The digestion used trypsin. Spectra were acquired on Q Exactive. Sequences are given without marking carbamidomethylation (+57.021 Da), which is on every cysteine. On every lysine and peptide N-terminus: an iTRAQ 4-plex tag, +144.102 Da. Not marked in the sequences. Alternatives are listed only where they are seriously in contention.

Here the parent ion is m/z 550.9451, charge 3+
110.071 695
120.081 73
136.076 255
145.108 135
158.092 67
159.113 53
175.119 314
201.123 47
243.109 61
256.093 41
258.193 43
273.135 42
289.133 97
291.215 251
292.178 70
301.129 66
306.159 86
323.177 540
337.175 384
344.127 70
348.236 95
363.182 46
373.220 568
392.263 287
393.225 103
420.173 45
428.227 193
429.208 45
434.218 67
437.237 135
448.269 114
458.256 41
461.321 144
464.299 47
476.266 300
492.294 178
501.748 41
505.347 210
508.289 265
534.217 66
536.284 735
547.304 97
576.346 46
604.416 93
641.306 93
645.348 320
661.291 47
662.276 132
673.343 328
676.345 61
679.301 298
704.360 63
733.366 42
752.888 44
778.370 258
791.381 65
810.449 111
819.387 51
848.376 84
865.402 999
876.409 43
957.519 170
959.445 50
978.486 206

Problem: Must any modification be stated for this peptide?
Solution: No modifications to list.

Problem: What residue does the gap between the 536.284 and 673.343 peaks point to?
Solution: It works out to 137.059, which fits histidine (H) (residue mass 137.059).

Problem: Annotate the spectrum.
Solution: 175.119 (y1), 306.159 (y2), 679.301 (y5), 778.370 (y6), 865.402 (y7), 978.486 (y8), 258.193 (b1), 373.220 (b2), 536.284 (b3), 673.343 (b4), 337.175 (b4++), 437.237 (b6++), 158.092 (y1-NH3), 289.133 (y2-NH3), 420.173 (y3-NH3), 534.217 (y4-NH3), 662.276 (y5-NH3), 848.376 (y7-NH3), 428.227 (b6-H2O++), 508.289 (a3), 645.348 (a4), 201.123 (internal IS), 243.109 (internal QN), 273.135 (internal YH-CO), 301.129 (internal YH), 429.208 (internal SVQN), 110.071 (H immonium), 136.076 (Y immonium), 145.108 (whole tag)

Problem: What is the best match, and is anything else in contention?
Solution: LDYHISVQNMMR
Estimated confidence: 99%

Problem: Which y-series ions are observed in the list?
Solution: y1, y2, y5, y6, y7 and y8.

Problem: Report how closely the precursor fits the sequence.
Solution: Theory gives m/z 550.9453; the error is then -0.3 ppm.

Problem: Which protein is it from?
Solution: ATP synthase peripheral stalk subunit b, mitochondrial (Atp5pb, Q9CQQ7), residues 197 to 208.